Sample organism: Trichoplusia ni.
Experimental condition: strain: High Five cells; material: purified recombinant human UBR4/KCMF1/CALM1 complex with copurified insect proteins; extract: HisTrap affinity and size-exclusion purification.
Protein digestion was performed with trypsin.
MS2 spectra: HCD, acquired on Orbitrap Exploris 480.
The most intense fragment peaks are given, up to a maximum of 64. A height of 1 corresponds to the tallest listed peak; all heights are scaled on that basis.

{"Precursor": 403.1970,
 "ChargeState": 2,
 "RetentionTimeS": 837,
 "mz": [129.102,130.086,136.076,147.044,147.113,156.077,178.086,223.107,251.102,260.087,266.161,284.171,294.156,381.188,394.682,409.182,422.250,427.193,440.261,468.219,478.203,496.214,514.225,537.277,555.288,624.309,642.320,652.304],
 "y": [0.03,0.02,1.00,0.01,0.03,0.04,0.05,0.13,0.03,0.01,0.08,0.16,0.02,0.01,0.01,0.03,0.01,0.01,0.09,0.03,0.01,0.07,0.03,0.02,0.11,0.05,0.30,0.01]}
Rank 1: YSDGVHK
Match confidence: confident
Precursor error: +3.5 ppm | Share of listed intensity explained: 89% | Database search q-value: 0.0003 | Protein match: Citrate synthase (LOC113496076, A0A7E5VS57) | Protein positions: 187-193
Annotation: 129.102: y1-H2O | 130.086: y1-NH3 | 136.076: immonium Y | 147.113: y1 | 223.107: a2 | 251.102: b2 | 260.087: int SDG | 266.161: y2-H2O | 284.171: y2 | 294.156: int GVH | 394.682: prec-NH3²⁺ | 409.182: int DGVH | 422.250: y4-H2O | 440.261: y4 | 537.277: y5-H2O | 555.288: y5 | 624.309: y6-H2O | 642.320: y6